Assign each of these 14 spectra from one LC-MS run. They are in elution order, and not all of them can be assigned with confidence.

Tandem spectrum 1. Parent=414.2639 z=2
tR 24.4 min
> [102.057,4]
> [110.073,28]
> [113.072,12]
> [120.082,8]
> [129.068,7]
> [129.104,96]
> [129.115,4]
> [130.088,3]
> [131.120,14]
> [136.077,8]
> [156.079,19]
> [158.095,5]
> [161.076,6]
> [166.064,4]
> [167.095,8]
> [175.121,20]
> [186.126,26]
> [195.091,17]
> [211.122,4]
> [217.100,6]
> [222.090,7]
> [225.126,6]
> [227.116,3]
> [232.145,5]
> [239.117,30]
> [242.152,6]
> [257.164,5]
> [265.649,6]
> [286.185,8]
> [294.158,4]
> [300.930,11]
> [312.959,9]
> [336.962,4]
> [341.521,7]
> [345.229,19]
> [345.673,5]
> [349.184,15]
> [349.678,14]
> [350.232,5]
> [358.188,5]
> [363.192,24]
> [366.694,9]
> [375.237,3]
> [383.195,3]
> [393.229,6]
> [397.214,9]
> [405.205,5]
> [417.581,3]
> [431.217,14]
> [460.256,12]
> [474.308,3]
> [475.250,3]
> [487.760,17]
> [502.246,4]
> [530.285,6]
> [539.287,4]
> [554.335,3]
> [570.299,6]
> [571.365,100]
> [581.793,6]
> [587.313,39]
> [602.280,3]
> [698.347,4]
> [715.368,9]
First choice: AGKPVTVR
Est. probability: 99%
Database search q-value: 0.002
Neutral mass: 826.513 Da
Order not shown by the fragments: A1-G2
Fragment matches: {"y5": 571.365, "y1": 175.121, "y5++": 286.185, "b2": 129.068, "y6++": 350.232, "b3": 257.164, "y1-NH3": 158.095, "imm(R)": 129.115, "y4": 474.308, "y3": 375.237, "b6": 554.335}

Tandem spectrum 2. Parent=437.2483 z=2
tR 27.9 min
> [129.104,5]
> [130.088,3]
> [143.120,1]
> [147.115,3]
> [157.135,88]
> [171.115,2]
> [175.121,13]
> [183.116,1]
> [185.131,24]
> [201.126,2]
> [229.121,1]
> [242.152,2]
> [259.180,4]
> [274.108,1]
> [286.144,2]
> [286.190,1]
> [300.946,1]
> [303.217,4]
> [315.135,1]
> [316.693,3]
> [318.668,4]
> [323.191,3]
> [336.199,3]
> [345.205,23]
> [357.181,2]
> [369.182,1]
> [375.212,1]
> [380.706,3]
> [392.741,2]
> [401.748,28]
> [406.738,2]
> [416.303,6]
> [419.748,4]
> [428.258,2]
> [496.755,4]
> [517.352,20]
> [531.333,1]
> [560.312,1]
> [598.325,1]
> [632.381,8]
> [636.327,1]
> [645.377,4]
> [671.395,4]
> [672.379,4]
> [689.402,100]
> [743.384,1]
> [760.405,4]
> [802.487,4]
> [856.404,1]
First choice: LDNDKLR
Est. probability: 80%
Neutral mass: 872.482 Da
Fragment matches: {"y1": 175.121, "y3": 416.303, "y6": 760.405, "y5": 645.377, "y6++": 380.706, "y5++": 323.191, "a2": 201.126, "y6-NH3": 743.384, "y4": 531.333, "b2": 229.121}

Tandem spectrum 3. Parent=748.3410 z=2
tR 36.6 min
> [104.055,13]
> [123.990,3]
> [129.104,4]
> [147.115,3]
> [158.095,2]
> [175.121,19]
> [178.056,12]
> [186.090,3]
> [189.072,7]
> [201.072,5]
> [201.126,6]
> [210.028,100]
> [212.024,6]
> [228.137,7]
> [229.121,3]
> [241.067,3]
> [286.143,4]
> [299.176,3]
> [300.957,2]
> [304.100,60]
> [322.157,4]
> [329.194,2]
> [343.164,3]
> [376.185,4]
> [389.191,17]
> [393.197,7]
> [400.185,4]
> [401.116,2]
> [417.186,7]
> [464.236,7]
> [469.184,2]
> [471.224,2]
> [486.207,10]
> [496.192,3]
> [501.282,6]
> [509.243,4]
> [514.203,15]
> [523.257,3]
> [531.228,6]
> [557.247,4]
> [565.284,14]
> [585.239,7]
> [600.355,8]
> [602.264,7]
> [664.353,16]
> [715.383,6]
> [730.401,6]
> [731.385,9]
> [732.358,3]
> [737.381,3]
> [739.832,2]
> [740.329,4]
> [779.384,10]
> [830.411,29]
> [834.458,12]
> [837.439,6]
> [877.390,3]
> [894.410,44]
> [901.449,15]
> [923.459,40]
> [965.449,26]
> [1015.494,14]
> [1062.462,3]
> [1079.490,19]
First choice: MGDLNAN[Deamidated]DVTAAM[Oxidation]R
Est. probability: 99%
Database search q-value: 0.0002
Neutral mass: 1494.667 Da
Order not shown by the fragments: M1-G2
Fragment matches: {"b3": 304.100, "y8": 894.410, "y8-CH4SO": 830.411, "y9": 965.449, "y1": 175.121, "y10": 1079.490, "a4": 389.191, "y6": 664.353, "b5-NH3": 514.203, "y9-CH4SO": 901.449, "y5": 565.284, "y10-CH4SO": 1015.494, "imm(M)": 104.055, "y7": 779.384, "y6-CH4SO": 600.355, "LN internal": 228.137, "y4": 464.236, "y3": 393.197, "b6-NH3": 585.239, "b6": 602.264, "b2": 189.072, "b4": 417.186, "b5": 531.228, "y5-CH4SO": 501.282, "y7-CH4SO": 715.383, "VT internal": 201.126, "GDLN internal": 400.185, "y2": 322.157, "GDL internal": 286.143, "precursor-NH3++ isotope": 740.329, "DLN internal": 343.164, "DL internal": 229.121, "y8-NH3": 877.390, "y10-NH3": 1062.462, "LNA internal": 299.176, "NA internal": 186.090, "precursor-NH3++": 739.832, "y1-NH3": 158.095}

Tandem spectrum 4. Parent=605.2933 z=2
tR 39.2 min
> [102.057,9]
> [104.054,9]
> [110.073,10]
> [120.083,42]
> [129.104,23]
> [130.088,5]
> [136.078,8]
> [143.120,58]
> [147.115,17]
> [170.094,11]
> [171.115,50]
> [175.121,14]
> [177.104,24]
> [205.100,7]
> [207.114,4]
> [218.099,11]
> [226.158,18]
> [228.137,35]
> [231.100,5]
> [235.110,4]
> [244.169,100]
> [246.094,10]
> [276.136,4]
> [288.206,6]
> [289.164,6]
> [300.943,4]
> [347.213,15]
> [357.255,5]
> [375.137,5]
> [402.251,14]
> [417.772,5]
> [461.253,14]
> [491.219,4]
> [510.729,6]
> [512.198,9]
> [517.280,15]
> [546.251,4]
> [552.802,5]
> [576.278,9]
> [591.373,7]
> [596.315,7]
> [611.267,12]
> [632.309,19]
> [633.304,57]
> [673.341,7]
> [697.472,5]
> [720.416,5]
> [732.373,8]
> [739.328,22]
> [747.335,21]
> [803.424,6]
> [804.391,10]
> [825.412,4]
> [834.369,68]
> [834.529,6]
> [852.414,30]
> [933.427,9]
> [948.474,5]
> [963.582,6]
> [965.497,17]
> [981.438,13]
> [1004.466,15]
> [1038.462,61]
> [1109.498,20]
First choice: VAGFSDDDLNR selected as M+1
Est. probability: 99%
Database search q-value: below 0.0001
Neutral mass: 1208.572 Da (M+1 peak)
Order not shown by the fragments: none
Fragment matches: {"y7": 834.369, "y9": 1038.462, "a2": 143.120, "b2": 171.115, "imm(F)": 120.083, "b3": 228.137, "GF-CO internal": 177.104, "y6": 747.335, "y10": 1109.498, "y5": 632.309, "y4": 517.280, "y3": 402.251, "y1": 175.121, "y8": 981.438, "GF internal": 205.100, "y2": 289.164, "y9-H2O++": 510.729, "y8++": 491.219, "FS-CO internal": 207.114, "y10-H2O++": 546.251, "FS internal": 235.110, "AGF internal": 276.136}

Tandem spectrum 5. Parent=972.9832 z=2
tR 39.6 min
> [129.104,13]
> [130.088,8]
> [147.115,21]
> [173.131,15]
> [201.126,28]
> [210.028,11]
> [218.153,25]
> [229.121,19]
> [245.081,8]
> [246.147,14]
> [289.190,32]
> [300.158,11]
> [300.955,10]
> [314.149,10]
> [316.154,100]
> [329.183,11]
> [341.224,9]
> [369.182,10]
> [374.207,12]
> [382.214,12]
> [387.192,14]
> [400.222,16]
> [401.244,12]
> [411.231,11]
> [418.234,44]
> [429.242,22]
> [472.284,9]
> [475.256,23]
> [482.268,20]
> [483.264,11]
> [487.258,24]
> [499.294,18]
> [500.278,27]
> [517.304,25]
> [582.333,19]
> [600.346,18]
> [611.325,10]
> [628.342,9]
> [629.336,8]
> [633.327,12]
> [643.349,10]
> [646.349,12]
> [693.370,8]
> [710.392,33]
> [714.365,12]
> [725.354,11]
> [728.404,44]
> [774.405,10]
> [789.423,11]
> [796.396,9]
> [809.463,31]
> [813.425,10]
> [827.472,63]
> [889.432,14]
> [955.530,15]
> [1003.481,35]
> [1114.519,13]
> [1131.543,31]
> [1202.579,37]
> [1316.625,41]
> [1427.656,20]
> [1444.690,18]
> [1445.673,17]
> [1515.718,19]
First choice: SLDLAQNAQNDQEVEAAK selected as M+1
Est. probability: 99%
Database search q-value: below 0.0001
Neutral mass: 1943.952 Da (M+1 peak)
Order not shown by the fragments: S1-L2
Fragment matches: {"b3": 316.154, "y4": 418.234, "y12": 1316.625, "y11": 1202.579, "y9": 1003.481, "y3": 289.190, "y10": 1131.543, "b2": 201.126, "b5": 500.278, "y5": 517.304, "y2": 218.153, "b4": 429.242, "y1": 147.115, "b5-H2O": 482.268, "b13": 1427.656, "y14": 1515.718, "LD internal": 229.121, "y5-H2O": 499.294, "a6": 600.346, "y13": 1444.690, "y4-H2O": 400.222, "a2": 173.131, "y8": 889.432, "y1-H2O": 129.104, "y10-NH3": 1114.519, "y6": 646.349, "a4": 401.244, "DLA internal": 300.158, "b4-H2O": 411.231, "b7-NH3": 725.354, "y7": 774.405, "b8": 813.425, "AQN internal": 314.149, "b8-NH3": 796.396, "b6": 628.342, "a5": 472.284, "y1-NH3": 130.088}

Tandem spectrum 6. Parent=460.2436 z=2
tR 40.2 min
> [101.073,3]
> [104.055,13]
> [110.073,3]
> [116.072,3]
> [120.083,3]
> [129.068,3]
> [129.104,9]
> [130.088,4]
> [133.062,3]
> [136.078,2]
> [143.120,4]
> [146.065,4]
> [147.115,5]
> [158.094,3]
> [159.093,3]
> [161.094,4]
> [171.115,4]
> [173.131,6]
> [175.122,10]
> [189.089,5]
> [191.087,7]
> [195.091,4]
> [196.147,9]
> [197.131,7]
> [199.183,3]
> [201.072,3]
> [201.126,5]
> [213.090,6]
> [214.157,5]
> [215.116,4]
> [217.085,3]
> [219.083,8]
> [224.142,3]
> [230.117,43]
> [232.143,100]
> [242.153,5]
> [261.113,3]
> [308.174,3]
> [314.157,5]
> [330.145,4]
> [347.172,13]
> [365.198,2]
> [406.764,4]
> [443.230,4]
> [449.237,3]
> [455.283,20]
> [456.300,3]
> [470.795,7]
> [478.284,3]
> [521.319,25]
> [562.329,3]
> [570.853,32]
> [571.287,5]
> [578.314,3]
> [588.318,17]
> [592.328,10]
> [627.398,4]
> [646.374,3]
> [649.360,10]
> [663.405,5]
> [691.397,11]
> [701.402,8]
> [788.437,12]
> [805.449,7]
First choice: MSIQIN[Deamidated]GR
Est. probability: 99%
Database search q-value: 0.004
Neutral mass: 918.473 Da
Order not shown by the fragments: Q4-I5
Fragment matches: {"y2": 232.143, "y5": 588.318, "y3": 347.172, "imm(M)": 104.055, "y7": 788.437, "y1": 175.122, "b2": 219.083, "y6": 701.402, "a2": 191.087, "SI-CO internal": 173.131, "IQ internal": 242.153, "b3-H2O": 314.157, "y5-NH3": 571.287, "SI internal": 201.126, "IQ-CO internal": 214.157, "y3-NH3": 330.145, "y2-NH3": 215.116, "y4-NH3": 443.230, "y1-NH3": 158.094, "b2-H2O": 201.072, "imm(Q)": 101.073}

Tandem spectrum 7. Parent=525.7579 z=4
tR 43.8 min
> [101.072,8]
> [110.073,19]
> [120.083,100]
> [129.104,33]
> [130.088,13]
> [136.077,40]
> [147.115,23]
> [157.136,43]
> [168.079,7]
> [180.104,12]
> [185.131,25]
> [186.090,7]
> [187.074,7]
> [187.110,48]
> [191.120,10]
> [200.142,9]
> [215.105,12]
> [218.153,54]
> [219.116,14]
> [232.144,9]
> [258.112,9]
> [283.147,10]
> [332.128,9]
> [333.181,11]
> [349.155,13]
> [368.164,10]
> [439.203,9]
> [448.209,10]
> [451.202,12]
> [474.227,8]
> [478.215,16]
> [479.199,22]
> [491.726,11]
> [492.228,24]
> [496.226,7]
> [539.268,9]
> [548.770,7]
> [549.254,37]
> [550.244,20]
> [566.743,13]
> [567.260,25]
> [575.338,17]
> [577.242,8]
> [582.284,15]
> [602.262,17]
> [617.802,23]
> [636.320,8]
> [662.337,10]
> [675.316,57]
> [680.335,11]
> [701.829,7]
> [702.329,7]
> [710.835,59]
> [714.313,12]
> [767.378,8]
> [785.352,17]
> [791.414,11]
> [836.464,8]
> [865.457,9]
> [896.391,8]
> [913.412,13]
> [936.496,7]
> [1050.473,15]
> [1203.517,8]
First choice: QGYFALAN[Deamidated]AIHQAHEDDAK
Est. probability: 99%
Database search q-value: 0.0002
Neutral mass: 2099.002 Da
Order not shown by the fragments: Q1-G2, H14-E15
Fragment matches: {"imm(F)": 120.083, "y13++": 710.835, "y12++": 675.316, "y2": 218.153, "AL-CO internal": 157.136, "imm(Y)": 136.077, "b5-H2O": 549.254, "y1-H2O": 129.104, "b5": 567.260, "AL internal": 185.131, "y1": 147.115, "y11++": 617.802, "b4-NH3": 479.199, "imm(H)": 110.073, "y7": 785.352, "b4-H2O": 478.215, "y10++": 582.284, "y9": 1050.473, "FA internal": 219.116, "b3": 349.155, "y1-NH3": 130.088, "y8": 913.412, "y6": 714.313, "y3": 333.181, "GYF internal": 368.164, "b6-H2O": 662.337, "FA-CO internal": 191.120, "y4": 448.209, "GYFA internal": 439.203, "AN[Deamidated]A internal": 258.112, "b3-NH3": 332.128, "y2-H2O": 200.142, "a5": 539.268, "y13+++": 474.227, "y14++": 767.378, "y8-NH3": 896.391, "a1": 101.072, "AN[Deamidated] internal": 187.074, "y13-H2O++ isotope": 702.329, "b2": 186.090, "b2-H2O": 168.079, "b4": 496.226, "y13-H2O++": 701.829}

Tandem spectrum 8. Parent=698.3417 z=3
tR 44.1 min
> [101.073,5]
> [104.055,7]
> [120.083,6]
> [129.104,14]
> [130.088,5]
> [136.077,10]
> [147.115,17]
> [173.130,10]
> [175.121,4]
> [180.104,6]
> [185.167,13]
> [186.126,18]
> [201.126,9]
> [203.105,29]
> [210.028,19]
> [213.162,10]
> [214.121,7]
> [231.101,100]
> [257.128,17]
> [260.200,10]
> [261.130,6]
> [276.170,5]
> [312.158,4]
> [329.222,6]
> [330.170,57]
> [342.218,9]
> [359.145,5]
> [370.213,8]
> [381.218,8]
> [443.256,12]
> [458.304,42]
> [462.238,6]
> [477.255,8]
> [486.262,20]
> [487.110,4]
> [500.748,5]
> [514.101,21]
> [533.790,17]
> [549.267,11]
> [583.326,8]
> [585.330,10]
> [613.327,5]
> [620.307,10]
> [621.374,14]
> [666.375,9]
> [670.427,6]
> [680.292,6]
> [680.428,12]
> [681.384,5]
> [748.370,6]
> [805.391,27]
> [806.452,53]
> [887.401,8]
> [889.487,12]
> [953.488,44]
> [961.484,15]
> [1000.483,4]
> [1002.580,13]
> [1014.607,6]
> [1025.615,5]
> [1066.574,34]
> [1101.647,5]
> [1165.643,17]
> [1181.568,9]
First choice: TVM[Oxidation]QDAGPALMGVGQASGETR selected as M+1
Est. probability: 95%
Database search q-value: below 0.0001
Neutral mass: 2092.003 Da (M+1 peak)
Order not shown by the fragments: T1-V2, M3-A9, G12-V13, G18-E19
Fragment matches: {"y8": 805.391, "y10": 961.484, "y5": 549.267, "a2": 173.130, "y6": 620.307, "b2": 201.126, "b9": 887.401, "imm(M)": 104.055, "y7": 748.370, "y4": 462.238, "y2": 276.170, "imm(Q)": 101.073, "y1": 175.121, "b10": 1000.483}

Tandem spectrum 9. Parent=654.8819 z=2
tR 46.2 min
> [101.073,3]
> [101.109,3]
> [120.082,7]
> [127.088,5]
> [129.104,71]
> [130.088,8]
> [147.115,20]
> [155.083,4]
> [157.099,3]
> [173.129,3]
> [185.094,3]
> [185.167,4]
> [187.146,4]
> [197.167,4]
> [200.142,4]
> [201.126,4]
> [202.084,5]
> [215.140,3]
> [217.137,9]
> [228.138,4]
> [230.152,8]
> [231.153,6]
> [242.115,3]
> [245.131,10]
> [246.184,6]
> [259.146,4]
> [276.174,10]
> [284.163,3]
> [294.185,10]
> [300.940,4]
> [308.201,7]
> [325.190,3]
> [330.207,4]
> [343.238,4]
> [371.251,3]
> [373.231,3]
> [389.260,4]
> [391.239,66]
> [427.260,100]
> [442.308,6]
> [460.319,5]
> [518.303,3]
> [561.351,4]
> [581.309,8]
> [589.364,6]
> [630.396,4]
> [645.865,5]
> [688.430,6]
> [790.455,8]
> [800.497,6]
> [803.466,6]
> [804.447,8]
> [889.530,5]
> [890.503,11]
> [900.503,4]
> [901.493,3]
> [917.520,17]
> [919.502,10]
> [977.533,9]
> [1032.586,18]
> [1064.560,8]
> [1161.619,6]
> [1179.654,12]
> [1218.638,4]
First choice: KFLETQGIPFK selected as M+1
Est. probability: 99%
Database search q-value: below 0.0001
Neutral mass: 1307.749 Da (M+1 peak)
Order not shown by the fragments: T5-Q6, G7-I8
Fragment matches: {"y1-H2O": 129.104, "y3": 391.239, "y1": 147.115, "y9": 1032.586, "b8": 917.520, "y10": 1179.654, "y8": 919.502, "y2": 294.185, "b2": 276.174, "y1-NH3": 130.088, "y7": 790.455, "imm(F)": 120.082, "a8": 889.530, "precursor-NH3++": 645.865, "b3": 389.260, "y5": 561.351, "b2-NH3": 259.146, "y3-H2O": 373.231, "b3-H2O": 371.251, "y8-H2O": 901.493, "b4": 518.303, "a1": 101.109, "imm(Q)": 101.073}

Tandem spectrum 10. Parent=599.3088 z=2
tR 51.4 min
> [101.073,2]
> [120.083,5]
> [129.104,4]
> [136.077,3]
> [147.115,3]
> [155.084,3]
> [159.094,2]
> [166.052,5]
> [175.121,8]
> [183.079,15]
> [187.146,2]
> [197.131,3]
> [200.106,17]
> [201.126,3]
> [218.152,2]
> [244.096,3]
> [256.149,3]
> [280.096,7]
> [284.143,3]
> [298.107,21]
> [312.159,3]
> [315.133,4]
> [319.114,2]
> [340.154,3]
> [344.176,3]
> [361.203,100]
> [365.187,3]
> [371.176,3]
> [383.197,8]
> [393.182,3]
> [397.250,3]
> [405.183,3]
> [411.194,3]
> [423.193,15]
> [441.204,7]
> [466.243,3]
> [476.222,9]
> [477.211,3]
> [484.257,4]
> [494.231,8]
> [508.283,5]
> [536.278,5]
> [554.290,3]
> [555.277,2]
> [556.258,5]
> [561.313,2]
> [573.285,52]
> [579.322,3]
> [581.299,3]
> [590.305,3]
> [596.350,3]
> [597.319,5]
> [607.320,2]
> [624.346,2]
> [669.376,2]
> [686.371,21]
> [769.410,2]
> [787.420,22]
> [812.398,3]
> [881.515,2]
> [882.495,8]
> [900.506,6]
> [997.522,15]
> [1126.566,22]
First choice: AQ[Ammonia-loss]DLTLPDWR
Est. probability: 70%
Neutral mass: 1196.603 Da
Fragment matches: {"y2": 361.203, "y4": 573.285, "y6": 787.420, "y9": 1126.566, "y5": 686.371, "b3": 298.107, "y8-H2O": 997.522, "b2": 183.079, "b5-H2O": 494.231, "y1": 175.121, "a4": 383.197, "y7-H2O": 882.495, "Q[Ammonia-loss]DLT internal": 441.204, "b3-H2O": 280.096, "y7": 900.506, "b2-NH3": 166.052, "y4-NH3": 556.258, "b4-H2O": 393.182, "a2": 155.084, "precursor-H2O++": 590.305, "y2-NH3": 344.176, "b4": 411.194, "Q[Ammonia-loss]DL internal": 340.154, "y6-H2O": 769.410, "y4-H2O": 555.277, "imm(W)": 159.094, "b6-H2O": 607.320}

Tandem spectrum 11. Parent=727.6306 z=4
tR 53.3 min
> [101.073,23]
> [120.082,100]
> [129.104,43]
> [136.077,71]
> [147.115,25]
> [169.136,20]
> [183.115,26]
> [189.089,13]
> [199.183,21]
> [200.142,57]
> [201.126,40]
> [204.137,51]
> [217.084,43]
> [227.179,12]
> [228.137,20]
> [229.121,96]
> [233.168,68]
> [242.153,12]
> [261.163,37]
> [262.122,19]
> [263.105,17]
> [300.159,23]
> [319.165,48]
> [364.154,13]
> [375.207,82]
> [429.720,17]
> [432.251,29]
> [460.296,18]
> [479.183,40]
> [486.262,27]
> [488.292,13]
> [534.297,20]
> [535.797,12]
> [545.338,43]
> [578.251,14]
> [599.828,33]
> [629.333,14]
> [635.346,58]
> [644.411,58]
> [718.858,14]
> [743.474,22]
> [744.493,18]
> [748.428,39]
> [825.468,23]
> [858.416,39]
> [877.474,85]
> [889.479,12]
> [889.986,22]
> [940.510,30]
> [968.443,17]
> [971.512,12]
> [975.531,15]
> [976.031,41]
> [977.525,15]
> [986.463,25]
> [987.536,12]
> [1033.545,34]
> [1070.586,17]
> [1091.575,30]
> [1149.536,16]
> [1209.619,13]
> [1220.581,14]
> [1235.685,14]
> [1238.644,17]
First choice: LFNIPVSGTHAHALVQAYQNDYTAFK selected as M+2
Est. probability: 85%
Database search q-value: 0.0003
Neutral mass: 2906.493 Da (M+2 peak)
Order not shown by the fragments: L1-F2, P5-Q16, N20-D21, Y22-T23, A24-F25
Fragment matches: {"imm(F)": 120.082, "b3": 375.207, "imm(Y)": 136.077, "a2": 233.168, "y1-H2O": 129.104, "y7": 858.416, "b2": 261.163, "y3++": 183.115, "y1": 147.115, "y8": 986.463, "imm(Q)": 101.073, "a4": 460.296, "y9": 1149.536, "y10": 1220.581, "y5": 629.333, "b4": 488.292, "y22++": 1209.619}

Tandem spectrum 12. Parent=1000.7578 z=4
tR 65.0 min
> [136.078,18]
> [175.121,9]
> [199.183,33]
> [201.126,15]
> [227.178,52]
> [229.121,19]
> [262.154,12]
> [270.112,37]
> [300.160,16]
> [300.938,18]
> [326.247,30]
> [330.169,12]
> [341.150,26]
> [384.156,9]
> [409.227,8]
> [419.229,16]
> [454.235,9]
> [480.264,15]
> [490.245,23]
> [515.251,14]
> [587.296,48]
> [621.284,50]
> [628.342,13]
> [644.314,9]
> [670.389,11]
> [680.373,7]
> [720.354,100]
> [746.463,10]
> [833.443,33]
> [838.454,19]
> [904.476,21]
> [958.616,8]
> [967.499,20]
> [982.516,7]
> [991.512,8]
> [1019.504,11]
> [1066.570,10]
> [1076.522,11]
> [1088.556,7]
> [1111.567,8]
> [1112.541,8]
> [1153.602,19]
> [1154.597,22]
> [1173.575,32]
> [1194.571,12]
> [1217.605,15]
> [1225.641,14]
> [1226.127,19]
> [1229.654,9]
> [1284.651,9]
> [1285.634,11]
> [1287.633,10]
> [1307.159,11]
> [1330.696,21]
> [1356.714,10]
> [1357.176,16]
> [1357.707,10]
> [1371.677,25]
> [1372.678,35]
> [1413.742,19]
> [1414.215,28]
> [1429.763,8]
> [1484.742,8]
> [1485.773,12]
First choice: LLVLDADTGLYEDKHFYDILDYVNPGDAIVMNNSR selected as M+1
Est. probability: 90%
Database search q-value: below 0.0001
Neutral mass: 3999.002 Da (M+1 peak)
Order not shown by the fragments: L4-I19, L20-Y22
Fragment matches: {"y6": 720.354, "b2": 227.178, "y5": 621.284, "y11++": 587.296, "PGD internal": 270.112, "a2": 199.183, "y7": 833.443, "y11": 1173.575, "b3": 326.247, "PGDA internal": 341.150, "y4": 490.245, "y8": 904.476, "LD internal": 229.121, "imm(Y)": 136.078, "LDA internal": 300.160, "LD-CO internal": 201.126, "y2": 262.154, "b22++": 1307.159, "y9": 1019.504, "y10": 1076.522, "y12": 1287.633, "NPGD internal": 384.156, "PGDAI internal": 454.235, "y1": 175.121, "y12++": 644.314, "b19++": 1111.567}

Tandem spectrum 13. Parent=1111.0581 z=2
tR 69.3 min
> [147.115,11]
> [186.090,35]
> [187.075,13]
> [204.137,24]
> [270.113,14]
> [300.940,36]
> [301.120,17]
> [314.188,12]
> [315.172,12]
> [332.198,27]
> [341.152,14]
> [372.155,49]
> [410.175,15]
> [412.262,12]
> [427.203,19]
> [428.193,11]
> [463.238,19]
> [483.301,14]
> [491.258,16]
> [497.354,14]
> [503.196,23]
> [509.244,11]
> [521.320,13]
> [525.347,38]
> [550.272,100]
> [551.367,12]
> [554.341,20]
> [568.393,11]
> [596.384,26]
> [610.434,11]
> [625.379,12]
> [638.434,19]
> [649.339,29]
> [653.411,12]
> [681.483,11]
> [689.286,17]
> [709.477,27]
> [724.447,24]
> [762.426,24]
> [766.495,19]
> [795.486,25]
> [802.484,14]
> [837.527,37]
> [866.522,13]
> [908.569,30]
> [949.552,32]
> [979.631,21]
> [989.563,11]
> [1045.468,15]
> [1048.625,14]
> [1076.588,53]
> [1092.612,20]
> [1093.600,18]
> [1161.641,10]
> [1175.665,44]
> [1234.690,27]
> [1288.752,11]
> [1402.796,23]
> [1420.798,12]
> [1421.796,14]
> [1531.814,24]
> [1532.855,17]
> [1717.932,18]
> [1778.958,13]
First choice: NADAMWENIVSNLLVSMQGK selected as M+1
Est. probability: 99%
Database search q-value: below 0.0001
Neutral mass: 2220.102 Da (M+1 peak)
Order not shown by the fragments: N1-A2, N12-L13
Fragment matches: {"y5": 550.272, "y10": 1076.588, "b4": 372.155, "y11": 1175.665, "b2": 186.090, "y6": 649.339, "y3": 332.198, "y7": 762.426, "y2": 204.137, "y14": 1531.814, "b5": 503.196, "y13": 1402.796, "y4": 463.238, "y15": 1717.932, "b3": 301.120, "b6": 689.286, "b9": 1045.468, "y3-NH3": 315.172, "y3-H2O": 314.188, "y9": 989.563, "y1": 147.115, "y12": 1288.752}

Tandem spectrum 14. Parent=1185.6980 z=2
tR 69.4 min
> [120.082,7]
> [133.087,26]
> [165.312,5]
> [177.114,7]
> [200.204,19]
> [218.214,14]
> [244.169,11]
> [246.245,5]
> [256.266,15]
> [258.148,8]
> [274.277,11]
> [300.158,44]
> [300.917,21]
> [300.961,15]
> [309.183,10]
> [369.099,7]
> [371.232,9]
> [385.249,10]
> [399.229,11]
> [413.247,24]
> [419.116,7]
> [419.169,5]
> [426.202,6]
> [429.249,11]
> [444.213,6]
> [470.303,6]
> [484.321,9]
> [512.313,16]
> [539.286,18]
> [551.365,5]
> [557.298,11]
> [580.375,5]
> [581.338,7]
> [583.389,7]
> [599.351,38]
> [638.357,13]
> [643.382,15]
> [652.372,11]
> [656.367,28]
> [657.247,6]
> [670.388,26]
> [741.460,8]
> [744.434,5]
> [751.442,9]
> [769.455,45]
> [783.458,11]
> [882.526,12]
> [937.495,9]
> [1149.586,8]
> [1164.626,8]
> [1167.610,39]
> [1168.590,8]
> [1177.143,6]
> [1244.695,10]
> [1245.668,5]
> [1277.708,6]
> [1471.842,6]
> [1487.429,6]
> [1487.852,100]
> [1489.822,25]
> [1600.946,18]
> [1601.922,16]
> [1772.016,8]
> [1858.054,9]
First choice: ADIIVSGLLPLLNLMYTINAPK selected as M+1
Est. probability: 99%
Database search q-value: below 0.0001
Neutral mass: 2369.381 Da (M+1 peak)
Order not shown by the fragments: A1-I3, P10-L11, N13-L14, M15-Y16, T17-I18, N19-A20, P21-K22
Fragment matches: {"y13": 1487.852, "b8": 769.455, "b3": 300.158, "b6": 599.351, "b7": 656.367, "b4": 413.247, "y14": 1600.946, "b5": 512.313, "y6": 643.382, "b7-H2O": 638.357, "b9": 882.526, "y2": 244.169, "y4": 429.249, "a4": 385.249, "y17": 1858.054, "y8": 937.495, "b8-H2O": 751.442, "a5": 484.321, "SGLL internal": 371.232, "a8": 741.460, "SGL internal": 258.148, "y10": 1164.626, "b6-H2O": 581.338, "y11": 1277.708, "PLLNL internal": 551.365, "y13++": 744.434}

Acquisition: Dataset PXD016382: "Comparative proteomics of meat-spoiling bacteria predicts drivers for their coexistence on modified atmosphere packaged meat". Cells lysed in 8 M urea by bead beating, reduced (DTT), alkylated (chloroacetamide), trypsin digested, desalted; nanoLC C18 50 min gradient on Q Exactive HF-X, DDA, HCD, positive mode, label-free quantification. Experimental condition: material: bacterial cells; medium: meat simulation medium; time: exponential growth phase. The proteins had been digested by trypsin. Peptides were fragmented with HCD and the spectra were recorded on Q Exactive HF-X.